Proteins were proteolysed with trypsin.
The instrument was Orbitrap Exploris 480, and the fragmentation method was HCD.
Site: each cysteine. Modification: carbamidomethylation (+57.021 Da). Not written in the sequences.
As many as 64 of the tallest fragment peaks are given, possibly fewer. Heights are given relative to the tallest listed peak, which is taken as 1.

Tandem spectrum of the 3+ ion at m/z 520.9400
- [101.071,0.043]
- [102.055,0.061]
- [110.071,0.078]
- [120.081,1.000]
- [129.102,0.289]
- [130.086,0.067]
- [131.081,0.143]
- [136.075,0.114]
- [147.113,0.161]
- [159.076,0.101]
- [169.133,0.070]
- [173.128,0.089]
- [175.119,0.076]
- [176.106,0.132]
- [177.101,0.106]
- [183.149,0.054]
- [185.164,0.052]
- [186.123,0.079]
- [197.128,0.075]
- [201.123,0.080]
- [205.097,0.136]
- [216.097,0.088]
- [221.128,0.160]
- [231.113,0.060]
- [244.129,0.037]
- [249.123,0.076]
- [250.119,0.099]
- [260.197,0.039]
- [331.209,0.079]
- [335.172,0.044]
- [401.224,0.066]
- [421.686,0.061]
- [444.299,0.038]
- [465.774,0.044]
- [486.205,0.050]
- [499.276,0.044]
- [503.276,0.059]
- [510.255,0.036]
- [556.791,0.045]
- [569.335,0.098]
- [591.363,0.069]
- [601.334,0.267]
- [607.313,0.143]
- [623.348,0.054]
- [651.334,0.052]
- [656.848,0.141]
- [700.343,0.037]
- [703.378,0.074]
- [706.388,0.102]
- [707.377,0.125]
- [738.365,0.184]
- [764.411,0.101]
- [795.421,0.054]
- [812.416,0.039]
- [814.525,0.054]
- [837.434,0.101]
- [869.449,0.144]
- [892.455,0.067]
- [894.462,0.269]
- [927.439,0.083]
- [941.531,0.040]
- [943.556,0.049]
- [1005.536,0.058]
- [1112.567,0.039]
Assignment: FTVTDKYDFLGVR
ID confidence: confident
Modified residues: none | Calculated monoisotopic mass: 1559.7984 Da | Error: -0.1 ppm | Explained intensity: 37% | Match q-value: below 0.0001 | Precursor neutral mass: 1559.798 Da | Order taken from the database: F9-L10, G11-V12
Fragment assignments:
- imm F, 120.081
- imm Y, 136.075
- y1, 175.119
- a2, 221.128
- b2-H2O, 231.113
- b2, 249.123
- y3, 331.209
- y8^2+, 499.276
- y9^2+, 556.791
- y5, 591.363
- y10^2+, 607.313
- y11^2+, 656.848
- y6, 706.388
- y12^2+, 707.377
- y7, 869.449
- y9, 1112.567
Probable second peptide in the scan: FGVDIESFK/2 at m/z 521.27, with y1 147.113, b2 205.097, y4 510.255, y6 738.365, y7 837.434, y8 894.462